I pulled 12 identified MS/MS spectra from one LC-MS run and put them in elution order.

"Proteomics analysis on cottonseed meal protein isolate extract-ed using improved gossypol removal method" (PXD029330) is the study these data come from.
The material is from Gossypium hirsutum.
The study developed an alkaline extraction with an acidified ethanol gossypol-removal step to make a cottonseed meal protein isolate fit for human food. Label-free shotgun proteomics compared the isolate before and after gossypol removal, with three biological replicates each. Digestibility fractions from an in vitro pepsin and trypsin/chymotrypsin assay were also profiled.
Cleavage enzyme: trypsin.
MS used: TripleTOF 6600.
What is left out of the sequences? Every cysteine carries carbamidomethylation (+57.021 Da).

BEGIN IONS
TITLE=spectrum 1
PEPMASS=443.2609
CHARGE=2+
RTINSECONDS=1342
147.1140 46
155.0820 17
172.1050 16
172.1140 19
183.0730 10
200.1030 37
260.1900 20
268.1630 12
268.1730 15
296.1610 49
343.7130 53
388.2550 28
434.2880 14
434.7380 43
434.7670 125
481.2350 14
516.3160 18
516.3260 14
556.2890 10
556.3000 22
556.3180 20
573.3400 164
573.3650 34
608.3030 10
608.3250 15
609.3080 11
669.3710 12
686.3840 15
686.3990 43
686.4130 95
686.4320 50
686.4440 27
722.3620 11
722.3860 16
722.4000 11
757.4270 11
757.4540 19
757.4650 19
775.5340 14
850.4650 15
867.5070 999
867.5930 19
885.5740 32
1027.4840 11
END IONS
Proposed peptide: QALGQQLK
Match confidence: high, 99%
Explained peaks:
* 147.1140 = y1 +K
* 388.2550 = y3 +QL
* 516.3160 = y4 +Q
* 573.3400 = y5 +G
* 686.4130 = y6 +L
* 343.7130 = y6++
* 757.4540 = y7 +A
* 200.1030 = b2 +QA
* 556.3000 = y5-NH3
* 183.0730 = b2-NH3
* 296.1610 = b3-NH3
* 481.2350 = b5-NH3
* 608.3250 = b6-H2O
* 609.3080 = b6-NH3
* 722.3860 = b7-NH3
* 172.1050 = a2

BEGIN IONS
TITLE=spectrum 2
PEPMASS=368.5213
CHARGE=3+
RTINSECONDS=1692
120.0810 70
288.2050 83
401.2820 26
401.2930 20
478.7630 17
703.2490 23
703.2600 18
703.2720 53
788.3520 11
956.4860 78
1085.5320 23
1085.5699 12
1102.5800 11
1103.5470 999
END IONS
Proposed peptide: FTHDSDILR
Match confidence: fairly high, 90%
Explained peaks:
* 288.2050 = y2 +LR
* 401.2820 = y3 +I
* 956.4860 = y8
* 703.2720 = b6
* 1103.5470 = p
* 120.0810 = imm. F

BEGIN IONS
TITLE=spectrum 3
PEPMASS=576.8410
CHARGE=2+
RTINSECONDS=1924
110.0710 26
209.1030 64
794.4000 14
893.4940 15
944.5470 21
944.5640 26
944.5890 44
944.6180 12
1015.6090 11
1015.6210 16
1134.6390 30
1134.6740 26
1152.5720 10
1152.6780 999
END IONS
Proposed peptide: HASTVGQLVLK
Match confidence: fairly high, 90%
Explained peaks:
* 944.5890 = y9
* 1015.6090 = y10 +A
* 209.1030 = b2 +HA
* 794.4000 = b8
* 893.4940 = b9 +V
* 1152.6780 = p
* 110.0710 = imm. H

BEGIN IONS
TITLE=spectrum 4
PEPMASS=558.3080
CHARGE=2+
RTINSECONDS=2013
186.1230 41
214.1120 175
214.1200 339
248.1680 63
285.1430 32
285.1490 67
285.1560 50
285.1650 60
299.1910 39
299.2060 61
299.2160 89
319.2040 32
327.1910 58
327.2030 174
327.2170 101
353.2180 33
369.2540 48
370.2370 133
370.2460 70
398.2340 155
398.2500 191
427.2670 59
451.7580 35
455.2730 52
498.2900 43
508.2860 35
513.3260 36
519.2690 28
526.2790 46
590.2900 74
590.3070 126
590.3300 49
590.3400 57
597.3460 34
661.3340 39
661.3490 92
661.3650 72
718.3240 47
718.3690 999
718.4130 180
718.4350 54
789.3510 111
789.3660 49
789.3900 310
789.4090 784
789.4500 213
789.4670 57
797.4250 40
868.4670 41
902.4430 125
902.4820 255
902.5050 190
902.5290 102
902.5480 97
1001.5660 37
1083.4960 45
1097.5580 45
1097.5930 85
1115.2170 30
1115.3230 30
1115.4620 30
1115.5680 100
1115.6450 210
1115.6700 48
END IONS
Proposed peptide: GGVLAGAAEAATK
Match confidence: high, 99%
Explained peaks:
* 519.2690 = y5
* 590.3070 = y6 +A
* 661.3490 = y7 +A
* 718.3690 = y8 +G
* 789.4090 = y9 +A
* 902.5050 = y10 +L
* 451.7580 = y10++
* 1001.5660 = y11 +V
* 214.1200 = b3 +GGV
* 327.2030 = b4 +L
* 398.2340 = b5 +A
* 597.3460 = b8 +GAA
* 797.4250 = b10 +EA
* 868.4670 = b11 +A
* 508.2860 = b7-H2O
* 186.1230 = a3
* 299.2060 = a4
* 370.2460 = a5

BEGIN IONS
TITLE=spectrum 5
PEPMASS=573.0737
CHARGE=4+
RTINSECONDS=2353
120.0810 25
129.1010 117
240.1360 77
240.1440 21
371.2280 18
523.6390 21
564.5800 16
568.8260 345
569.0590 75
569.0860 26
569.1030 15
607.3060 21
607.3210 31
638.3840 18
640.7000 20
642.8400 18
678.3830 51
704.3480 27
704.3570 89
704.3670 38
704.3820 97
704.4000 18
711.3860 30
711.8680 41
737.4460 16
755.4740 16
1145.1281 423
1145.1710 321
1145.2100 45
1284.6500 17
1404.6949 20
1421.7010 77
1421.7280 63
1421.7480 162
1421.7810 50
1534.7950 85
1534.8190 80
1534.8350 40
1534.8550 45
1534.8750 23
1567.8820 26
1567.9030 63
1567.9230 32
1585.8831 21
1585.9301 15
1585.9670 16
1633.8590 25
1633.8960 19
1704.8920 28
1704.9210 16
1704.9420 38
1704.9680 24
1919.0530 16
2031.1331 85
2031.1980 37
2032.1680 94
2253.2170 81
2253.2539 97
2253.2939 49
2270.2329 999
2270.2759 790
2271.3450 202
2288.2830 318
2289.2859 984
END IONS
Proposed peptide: EKLTIAVLHRPVNNPGQFQK
Match confidence: fairly high, 90%
Explained peaks:
* 607.3210 = y5
* 704.3670 = y6 +P
* 642.8400 = y11++
* 1421.7480 = y12 +H
* 711.3860 = y12++
* 1534.8190 = y13 +L
* 1633.8960 = y14 +V
* 1704.9210 = y15 +A
* 1919.0530 = y17 +TI
* 2032.1680 = y18 +L
* 371.2280 = b3 +EKL
* 755.4740 = b7
* 1585.9301 = b14
* 129.1010 = y1-H2O
* 1404.6949 = y12-NH3
* 240.1360 = b2-H2O
* 638.3840 = b6-H2O
* 737.4460 = b7-H2O
* 1567.9030 = b14-H2O
* 568.8260 = p-NH3++++
* 2289.2859 = p
* 120.0810 = imm. F

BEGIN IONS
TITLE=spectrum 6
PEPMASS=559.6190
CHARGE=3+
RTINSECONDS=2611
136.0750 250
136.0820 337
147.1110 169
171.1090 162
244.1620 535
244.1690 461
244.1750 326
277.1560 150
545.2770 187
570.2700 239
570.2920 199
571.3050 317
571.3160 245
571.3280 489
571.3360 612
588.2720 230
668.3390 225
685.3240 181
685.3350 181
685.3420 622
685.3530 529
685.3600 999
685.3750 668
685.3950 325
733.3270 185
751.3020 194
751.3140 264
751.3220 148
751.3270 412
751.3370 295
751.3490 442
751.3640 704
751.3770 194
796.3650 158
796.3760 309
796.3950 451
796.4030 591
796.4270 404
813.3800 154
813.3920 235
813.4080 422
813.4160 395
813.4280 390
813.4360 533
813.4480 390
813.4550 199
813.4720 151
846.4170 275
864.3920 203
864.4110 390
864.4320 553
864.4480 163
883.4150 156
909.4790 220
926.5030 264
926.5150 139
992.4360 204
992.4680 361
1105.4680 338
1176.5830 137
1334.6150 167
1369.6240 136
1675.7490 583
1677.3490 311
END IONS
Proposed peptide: VAGCLSYLQNGGNVPK
Match confidence: high, 99%
Explained peaks:
* 147.1110 = y1 +K
* 244.1690 = y2 +P
* 571.3160 = y6
* 685.3600 = y7 +N
* 813.4160 = y8 +Q
* 926.5030 = y9 +L
* 545.2770 = y10++ +Y
* 1176.5830 = y11 +S
* 171.1090 = b2 +VA
* 588.2720 = b6
* 751.3490 = b7 +Y
* 864.4320 = b8 +L
* 992.4680 = b9 +Q
* 1334.6150 = b13
* 668.3390 = y7-NH3
* 796.3950 = y8-NH3
* 909.4790 = y9-NH3
* 570.2700 = b6-H2O
* 733.3270 = b7-H2O
* 846.4170 = b8-H2O
* 136.0750 = imm. Y

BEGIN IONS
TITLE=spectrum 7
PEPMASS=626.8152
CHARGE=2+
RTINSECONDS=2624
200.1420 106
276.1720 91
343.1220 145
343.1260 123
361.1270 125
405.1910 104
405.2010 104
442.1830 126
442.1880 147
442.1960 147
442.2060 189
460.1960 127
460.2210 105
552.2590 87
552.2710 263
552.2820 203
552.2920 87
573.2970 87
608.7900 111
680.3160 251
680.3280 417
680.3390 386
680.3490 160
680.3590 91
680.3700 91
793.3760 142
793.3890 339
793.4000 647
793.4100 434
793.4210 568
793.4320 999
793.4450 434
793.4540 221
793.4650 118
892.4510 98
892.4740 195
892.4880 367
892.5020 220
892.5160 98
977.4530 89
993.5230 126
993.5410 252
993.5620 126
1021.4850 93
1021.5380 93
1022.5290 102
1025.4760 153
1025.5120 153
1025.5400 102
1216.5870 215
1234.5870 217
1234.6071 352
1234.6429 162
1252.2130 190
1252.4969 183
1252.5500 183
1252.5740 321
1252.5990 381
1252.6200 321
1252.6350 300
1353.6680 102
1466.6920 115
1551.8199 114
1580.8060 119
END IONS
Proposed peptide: DGSTVLQFETR
Match confidence: high, 99%
Explained peaks:
* 276.1720 = y2 +TR
* 552.2820 = y4 +FE
* 680.3390 = y5 +Q
* 793.4210 = y6 +L
* 892.4880 = y7 +V
* 993.5410 = y8 +T
* 460.1960 = b5
* 573.2970 = b6 +L
* 977.4530 = b9 +QFE
* 343.1260 = b4-H2O
* 442.1960 = b5-H2O
* 1252.6200 = p

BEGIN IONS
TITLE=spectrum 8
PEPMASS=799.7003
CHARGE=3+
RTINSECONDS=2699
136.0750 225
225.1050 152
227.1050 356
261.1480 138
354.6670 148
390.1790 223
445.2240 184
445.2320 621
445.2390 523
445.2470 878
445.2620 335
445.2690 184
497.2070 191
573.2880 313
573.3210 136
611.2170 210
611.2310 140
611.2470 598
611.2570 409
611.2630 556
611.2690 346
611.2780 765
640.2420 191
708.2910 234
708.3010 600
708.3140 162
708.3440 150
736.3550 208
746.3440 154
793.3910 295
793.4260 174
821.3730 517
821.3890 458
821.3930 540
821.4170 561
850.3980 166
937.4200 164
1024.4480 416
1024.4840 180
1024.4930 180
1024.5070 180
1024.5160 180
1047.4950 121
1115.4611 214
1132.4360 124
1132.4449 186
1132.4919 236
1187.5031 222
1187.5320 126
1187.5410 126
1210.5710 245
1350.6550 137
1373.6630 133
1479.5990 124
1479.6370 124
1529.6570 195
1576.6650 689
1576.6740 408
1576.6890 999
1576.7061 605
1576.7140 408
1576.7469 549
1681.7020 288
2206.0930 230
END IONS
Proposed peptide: EHVMNPIPEYYSSNYQPSNK
Match confidence: high, 98%
Explained peaks:
* 445.2390 = y4
* 573.2880 = y5 +Q
* 736.3550 = y6 +Y
* 850.3980 = y7 +N
* 937.4200 = y8 +S
* 1024.4840 = y9 +S
* 1187.5320 = y10 +Y
* 1479.6370 = y12 +EY
* 1576.6890 = y13 +P
* 611.2630 = b5
* 708.3140 = b6 +P
* 354.6670 = b6++
* 821.3930 = b7 +I
* 1047.4950 = b9 +PE
* 1210.5710 = b10 +Y
* 1529.6570 = b13-H2O
* 136.0750 = imm. Y

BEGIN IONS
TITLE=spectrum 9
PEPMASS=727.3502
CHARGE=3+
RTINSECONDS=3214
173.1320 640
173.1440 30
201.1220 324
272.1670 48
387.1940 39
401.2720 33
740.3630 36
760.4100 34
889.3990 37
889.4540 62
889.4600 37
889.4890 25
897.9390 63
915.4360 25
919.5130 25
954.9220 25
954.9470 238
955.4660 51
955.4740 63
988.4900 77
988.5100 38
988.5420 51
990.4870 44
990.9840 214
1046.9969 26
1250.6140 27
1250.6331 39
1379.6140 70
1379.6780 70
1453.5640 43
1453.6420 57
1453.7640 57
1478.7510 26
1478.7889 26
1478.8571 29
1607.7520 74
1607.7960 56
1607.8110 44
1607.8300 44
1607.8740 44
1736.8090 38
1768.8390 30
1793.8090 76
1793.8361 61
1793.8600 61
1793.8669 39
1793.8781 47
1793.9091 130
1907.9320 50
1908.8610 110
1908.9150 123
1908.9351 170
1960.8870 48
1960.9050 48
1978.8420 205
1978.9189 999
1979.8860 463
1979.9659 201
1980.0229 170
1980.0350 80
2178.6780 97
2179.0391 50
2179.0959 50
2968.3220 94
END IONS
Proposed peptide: SLADGEEVEYVVESSEGRPK
Match confidence: high, 99%
Explained peaks:
* 760.4100 = y7
* 889.4540 = y8 +E
* 988.5100 = y9 +V
* 1250.6331 = y11 +YV
* 1379.6780 = y12 +E
* 1478.7510 = y13 +V
* 1607.7960 = y14 +E
* 1736.8090 = y15 +E
* 1793.8600 = y16 +G
* 1908.8610 = y17 +D
* 954.9470 = y17++
* 1979.8860 = y18 +A
* 1046.9969 = y19++ +L
* 201.1220 = b2 +SL
* 387.1940 = b4 +AD

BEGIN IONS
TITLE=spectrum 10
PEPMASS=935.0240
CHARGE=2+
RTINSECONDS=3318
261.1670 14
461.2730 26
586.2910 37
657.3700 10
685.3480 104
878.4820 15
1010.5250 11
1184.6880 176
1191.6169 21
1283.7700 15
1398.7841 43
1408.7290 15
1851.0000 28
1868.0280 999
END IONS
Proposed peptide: INDKDVPIDTALLSINK
Match confidence: fairly high, 90%
Explained peaks:
* 461.2730 = y4
* 1184.6880 = y11
* 1283.7700 = y12 +V
* 1398.7841 = y13 +D
* 878.4820 = y16++ +NDK
* 586.2910 = b5
* 685.3480 = b6 +V
* 1010.5250 = b9 +PID

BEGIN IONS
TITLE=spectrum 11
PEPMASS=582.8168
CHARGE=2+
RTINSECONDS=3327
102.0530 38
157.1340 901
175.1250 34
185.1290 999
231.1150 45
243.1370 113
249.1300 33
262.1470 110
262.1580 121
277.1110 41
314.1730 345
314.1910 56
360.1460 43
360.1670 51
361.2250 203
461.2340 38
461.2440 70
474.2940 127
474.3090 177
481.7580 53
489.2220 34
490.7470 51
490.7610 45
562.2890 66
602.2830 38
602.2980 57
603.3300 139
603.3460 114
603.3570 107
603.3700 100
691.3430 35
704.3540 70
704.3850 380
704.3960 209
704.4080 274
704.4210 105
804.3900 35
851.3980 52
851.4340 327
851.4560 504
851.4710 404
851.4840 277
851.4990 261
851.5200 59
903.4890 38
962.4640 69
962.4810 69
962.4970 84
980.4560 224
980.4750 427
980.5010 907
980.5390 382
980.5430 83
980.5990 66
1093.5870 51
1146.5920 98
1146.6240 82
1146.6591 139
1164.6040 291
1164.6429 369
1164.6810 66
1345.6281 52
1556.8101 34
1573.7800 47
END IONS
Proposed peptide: ALEFTELVSR
Match confidence: high, 99%
Explained peaks:
* 262.1470 = y2 +SR
* 361.2250 = y3 +V
* 474.3090 = y4 +L
* 603.3460 = y5 +E
* 704.3960 = y6 +T
* 851.4560 = y7 +F
* 980.5010 = y8 +E
* 490.7610 = y8++
* 1093.5870 = y9 +L
* 185.1290 = b2 +AL
* 314.1730 = b3 +E
* 461.2440 = b4 +F
* 562.2890 = b5 +T
* 691.3430 = b6 +E
* 903.4890 = b8 +LV
* 962.4970 = y8-H2O
* 481.7580 = y8-H2O++
* 157.1340 = a2
* 243.1370 = int(LE)

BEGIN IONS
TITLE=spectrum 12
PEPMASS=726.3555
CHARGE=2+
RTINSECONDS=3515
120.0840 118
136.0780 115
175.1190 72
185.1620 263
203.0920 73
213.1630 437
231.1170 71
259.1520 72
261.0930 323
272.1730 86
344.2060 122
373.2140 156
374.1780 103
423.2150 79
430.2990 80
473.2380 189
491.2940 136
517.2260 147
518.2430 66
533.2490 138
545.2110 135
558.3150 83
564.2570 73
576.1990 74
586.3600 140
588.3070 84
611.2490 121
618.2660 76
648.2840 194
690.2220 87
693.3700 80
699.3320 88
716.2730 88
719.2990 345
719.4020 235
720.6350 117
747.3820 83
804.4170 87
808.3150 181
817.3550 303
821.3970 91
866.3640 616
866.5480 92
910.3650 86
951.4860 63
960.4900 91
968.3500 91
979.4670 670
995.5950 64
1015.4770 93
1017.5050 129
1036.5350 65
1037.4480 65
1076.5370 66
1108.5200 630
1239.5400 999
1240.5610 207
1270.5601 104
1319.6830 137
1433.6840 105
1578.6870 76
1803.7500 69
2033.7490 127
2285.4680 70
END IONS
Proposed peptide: IVMELFADCTPR
Match confidence: high, 99%
Explained peaks:
* 175.1190 = y1 +R
* 272.1730 = y2 +P
* 373.2140 = y3 +T
* 533.2490 = y4 +C
* 648.2840 = y5 +D
* 979.4670 = y8 +LFA
* 1108.5200 = y9 +E
* 1239.5400 = y10 +M
* 213.1630 = b2 +IV
* 344.2060 = b3 +M
* 473.2380 = b4 +E
* 804.4170 = b7 +LFA
* 185.1620 = a2